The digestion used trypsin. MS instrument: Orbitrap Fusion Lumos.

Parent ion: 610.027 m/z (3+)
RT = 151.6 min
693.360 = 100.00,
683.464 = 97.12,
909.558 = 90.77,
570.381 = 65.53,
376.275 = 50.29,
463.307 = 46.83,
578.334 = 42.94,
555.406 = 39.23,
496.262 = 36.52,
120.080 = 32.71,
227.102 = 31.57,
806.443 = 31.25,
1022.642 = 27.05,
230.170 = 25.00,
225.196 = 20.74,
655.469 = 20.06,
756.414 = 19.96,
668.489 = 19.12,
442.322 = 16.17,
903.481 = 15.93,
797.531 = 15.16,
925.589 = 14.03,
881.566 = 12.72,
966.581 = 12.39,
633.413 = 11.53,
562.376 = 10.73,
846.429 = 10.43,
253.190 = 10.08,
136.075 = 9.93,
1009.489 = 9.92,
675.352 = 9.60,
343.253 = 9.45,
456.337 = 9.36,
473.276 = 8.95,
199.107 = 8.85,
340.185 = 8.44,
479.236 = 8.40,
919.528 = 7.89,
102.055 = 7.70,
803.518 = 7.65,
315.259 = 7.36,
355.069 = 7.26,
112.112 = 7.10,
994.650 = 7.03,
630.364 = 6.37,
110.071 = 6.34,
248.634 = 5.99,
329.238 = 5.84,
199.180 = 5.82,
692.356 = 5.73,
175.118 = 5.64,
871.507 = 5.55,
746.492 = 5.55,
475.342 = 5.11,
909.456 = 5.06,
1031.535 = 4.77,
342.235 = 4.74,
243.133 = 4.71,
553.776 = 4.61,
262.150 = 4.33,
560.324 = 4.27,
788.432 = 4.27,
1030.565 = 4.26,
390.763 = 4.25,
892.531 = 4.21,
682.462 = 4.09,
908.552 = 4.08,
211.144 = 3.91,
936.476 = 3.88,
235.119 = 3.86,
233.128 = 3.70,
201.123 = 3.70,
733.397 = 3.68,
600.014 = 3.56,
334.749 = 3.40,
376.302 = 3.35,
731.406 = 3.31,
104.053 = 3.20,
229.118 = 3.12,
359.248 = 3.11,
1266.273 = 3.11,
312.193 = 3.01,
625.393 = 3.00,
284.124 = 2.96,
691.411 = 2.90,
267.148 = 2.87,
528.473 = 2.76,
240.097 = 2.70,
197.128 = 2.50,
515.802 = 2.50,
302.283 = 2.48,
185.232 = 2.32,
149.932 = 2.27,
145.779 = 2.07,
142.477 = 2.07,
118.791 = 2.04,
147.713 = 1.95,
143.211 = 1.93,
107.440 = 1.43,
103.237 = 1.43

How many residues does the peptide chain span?
It has 13 residues.

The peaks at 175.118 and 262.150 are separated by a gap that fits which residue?
The peaks are 87.032 apart, matching serine (S) with residue mass 87.032.

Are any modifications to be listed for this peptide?
Yes. Present: a TMT 6/10/11-plex tag on the N-terminus.

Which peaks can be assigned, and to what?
{"175.12": "y1", "262.15": "y2", "496.26": "y4", "248.63": "y4(2+)", "756.41": "y6", "903.48": "y7", "1031.54": "y8", "329.24": "b1", "442.32": "b2", "555.41": "b3", "668.49": "b4", "797.53": "b5", "925.59": "b6", "479.24": "y4-NH3", "102.06": "imm. E", "110.07": "imm. H", "120.08": "imm. F", "230.17": "whole tag"}

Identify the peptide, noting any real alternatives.
[+229.1629]-VILLEQFFLPHSR
Certainty: 0.99
Further peaks fit a co-eluting peptide: [+229.1629]-ILNLPELIDDSK[+229.1629] [z=3] - y1 376.28, b2 456.34, y2 463.31, b3 570.38, y3 578.33, b4 683.46, y4 693.36, y5 806.44, b6 909.56, y6 919.53, b7 1022.64